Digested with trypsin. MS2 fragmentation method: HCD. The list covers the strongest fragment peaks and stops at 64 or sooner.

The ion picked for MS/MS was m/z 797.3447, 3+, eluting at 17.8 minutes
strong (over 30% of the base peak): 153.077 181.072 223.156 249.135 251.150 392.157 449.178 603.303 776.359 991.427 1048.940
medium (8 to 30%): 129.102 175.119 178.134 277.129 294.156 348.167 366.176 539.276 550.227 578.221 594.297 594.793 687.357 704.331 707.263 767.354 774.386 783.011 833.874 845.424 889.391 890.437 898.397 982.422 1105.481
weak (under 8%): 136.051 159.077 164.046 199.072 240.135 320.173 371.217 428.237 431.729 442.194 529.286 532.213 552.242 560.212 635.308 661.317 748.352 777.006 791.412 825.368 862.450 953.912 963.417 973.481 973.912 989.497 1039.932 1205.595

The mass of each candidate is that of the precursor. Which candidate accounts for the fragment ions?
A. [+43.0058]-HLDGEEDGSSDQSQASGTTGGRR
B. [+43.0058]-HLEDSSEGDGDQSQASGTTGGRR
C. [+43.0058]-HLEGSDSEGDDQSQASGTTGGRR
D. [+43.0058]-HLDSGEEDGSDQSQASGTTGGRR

Candidate A, [+43.0058]-HLDGEEDGSSDQSQASGTTGGRR. Matched b and y ions per candidate: 16 for A, 11 for B, 11 for C and 13 for D.

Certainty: confident, 99%
Labelled peaks: a1 (153.08), internal AS (159.08), y1 (175.12), b1 (181.07), b2 (294.16), y3-NH3 (371.22), y4-NH3 (428.24), y9^2+ (431.73), y5-NH3 (529.29), y11^2+ (539.28), y12-H2O^2+ (594.30), y12-NH3^2+ (594.79), y12^2+ (603.30), y7-NH3 (687.36), y14^2+ (704.33), y16-H2O^2+ (767.35), y8-NH3 (774.39), y16^2+ (776.36), y8 (791.41), y17-NH3^2+ (825.37), y17^2+ (833.87), y9-NH3 (845.42), y9 (862.45), y18-H2O^2+ (889.39), y18^2+ (898.40), y19-H2O^2+ (953.91), y10-NH3 (973.48), y20-H2O^2+ (982.42), y20^2+ (991.43), y21-H2O^2+ (1039.93), y21^2+ (1048.94), y22^2+ (1105.48), y12 (1205.60)